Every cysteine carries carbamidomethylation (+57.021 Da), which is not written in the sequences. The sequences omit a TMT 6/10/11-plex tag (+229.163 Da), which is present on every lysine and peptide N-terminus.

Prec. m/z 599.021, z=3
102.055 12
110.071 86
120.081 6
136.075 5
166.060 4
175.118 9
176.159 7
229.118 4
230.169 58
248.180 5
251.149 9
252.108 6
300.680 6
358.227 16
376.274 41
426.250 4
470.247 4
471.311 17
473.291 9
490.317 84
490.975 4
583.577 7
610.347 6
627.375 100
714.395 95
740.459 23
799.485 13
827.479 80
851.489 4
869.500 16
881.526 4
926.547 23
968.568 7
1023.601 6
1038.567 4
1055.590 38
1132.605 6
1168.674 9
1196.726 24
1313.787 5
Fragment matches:
mz,ion
627.375,y3
714.395,b4
110.071,immonium H
490.317,y2
827.479,b5
230.169,whole tag
376.274,y1
1055.590,b7
740.459,y4
926.547,b6
471.311,b2
358.227,b1
869.500,y5
799.485,a5
102.055,immonium E
1168.674,b8
473.291,y2-NH3
251.149,int. LH
968.568,y6
252.108,int. HN
610.347,y3-NH3
1038.567,b7-NH3
426.250,y5-H2O²⁺
851.489,y5-H2O
229.118,int. VE
Likeliest peptide: QLENLVELHNK
Certainty: 99%
Explained intensity: 88%
Bonds covered: 9 of 10
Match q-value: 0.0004

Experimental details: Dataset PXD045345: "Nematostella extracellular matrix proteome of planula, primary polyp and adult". The sample comes from Nematostella vectensis. Sample conditions: material: decellularized mesoglea (extracellular matrix). Cleaved with trypsin. Source instrument: Q Exactive.